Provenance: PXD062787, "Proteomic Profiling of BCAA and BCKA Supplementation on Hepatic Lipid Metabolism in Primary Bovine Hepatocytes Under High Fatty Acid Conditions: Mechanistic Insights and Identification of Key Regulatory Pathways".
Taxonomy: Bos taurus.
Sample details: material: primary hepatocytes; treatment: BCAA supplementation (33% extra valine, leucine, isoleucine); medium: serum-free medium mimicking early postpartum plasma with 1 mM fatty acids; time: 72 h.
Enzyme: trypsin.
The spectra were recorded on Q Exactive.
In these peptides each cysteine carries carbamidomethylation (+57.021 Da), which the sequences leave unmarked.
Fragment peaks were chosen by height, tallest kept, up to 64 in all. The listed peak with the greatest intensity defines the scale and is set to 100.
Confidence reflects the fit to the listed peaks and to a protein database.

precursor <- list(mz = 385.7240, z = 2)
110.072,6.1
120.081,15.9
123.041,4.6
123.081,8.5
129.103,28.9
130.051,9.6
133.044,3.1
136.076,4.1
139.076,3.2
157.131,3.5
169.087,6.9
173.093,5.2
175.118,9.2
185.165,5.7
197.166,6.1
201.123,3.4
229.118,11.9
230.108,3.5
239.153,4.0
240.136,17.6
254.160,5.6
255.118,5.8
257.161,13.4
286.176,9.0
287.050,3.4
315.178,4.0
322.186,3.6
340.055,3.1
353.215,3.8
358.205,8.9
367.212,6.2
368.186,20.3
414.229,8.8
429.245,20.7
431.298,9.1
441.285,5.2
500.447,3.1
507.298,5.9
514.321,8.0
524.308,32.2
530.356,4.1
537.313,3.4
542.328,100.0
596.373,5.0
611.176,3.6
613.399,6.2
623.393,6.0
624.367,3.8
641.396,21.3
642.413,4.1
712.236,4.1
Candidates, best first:
1. EVQAVPK (prob. 0.55)
Neutral mass: 769.433 Da
Fragment matches: 129.103 y(1)-H2O+, 201.123 a(2)+, 229.118 b(2)+, 542.328 y(5)+, 624.367 y(6)-NH3+, 641.396 y(6)+